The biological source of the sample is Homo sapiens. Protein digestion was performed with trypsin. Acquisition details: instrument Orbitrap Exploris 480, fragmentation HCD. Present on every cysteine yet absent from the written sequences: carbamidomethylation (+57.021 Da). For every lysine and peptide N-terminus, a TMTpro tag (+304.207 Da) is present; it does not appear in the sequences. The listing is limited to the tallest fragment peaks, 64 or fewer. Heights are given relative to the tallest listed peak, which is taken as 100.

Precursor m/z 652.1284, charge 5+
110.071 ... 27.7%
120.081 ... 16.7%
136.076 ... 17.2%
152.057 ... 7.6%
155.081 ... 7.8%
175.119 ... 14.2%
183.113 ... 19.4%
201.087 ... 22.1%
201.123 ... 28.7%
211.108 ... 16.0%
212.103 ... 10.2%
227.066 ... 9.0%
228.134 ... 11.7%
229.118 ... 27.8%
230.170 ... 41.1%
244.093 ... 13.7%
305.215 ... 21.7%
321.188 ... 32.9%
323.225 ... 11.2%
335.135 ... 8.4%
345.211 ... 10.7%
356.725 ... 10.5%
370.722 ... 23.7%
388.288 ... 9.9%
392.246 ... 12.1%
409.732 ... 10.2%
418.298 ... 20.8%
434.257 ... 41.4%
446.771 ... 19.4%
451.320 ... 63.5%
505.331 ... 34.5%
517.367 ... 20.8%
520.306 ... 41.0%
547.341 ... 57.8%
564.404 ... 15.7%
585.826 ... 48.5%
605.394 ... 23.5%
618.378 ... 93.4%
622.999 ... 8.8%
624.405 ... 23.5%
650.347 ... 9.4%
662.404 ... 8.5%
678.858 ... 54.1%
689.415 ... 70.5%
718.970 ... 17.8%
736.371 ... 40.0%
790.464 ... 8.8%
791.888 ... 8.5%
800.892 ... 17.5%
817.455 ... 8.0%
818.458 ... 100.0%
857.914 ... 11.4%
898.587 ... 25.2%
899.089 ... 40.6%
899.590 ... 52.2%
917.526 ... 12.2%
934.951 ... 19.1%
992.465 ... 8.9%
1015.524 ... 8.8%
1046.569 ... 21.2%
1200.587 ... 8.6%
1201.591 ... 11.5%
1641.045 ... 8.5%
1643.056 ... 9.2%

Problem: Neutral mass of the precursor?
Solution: 3255.606 Da, the result of (m/z minus 1.00728) times 5.

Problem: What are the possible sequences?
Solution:
#1 ELAAEVEVQDGPNEDGEMFMRPGK (0.99)

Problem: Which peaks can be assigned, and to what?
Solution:
- 120.081: imm. F
- 155.081: internal GP
- 201.087: internal AE
- 201.123: internal EV-CO
- 211.108: internal EV-H2O
- 212.103: internal PN
- 228.134: internal VQ
- 229.118: internal EV
- 244.093: internal QD
- 305.215: whole tag
- 434.257: b1
- 446.771: y5^2+
- 451.320: y1
- 520.306: y6^2+
- 547.341: b2
- 585.826: y7^2+
- 605.394: y3
- 618.378: b3
- 650.347: y8^2+
- 678.858: y9^2+
- 689.415: b4
- 736.371: y10^2+
- 790.464: a5
- 791.888: y11-H2O^2+
- 800.892: y11^2+
- 818.458: b5
- 857.914: y12^2+
- 917.526: b6
- 934.951: y14^2+
- 992.465: y15^2+
- 1046.569: b7

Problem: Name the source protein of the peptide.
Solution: Cytochrome c1, heme protein, mitochondrial (CYC1, P08574), residues 147 to 170.

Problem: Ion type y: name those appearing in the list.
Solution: y1, y3, y5, y6, y7, y8, y9, y10, y11, y12, y14 and y15.

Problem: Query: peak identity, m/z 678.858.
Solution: m/z: 678.858 | Ion: y9^2+ | Description: the last 9 residues (GEMFMRPGK), charge 2+

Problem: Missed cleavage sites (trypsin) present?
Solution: No site was missed.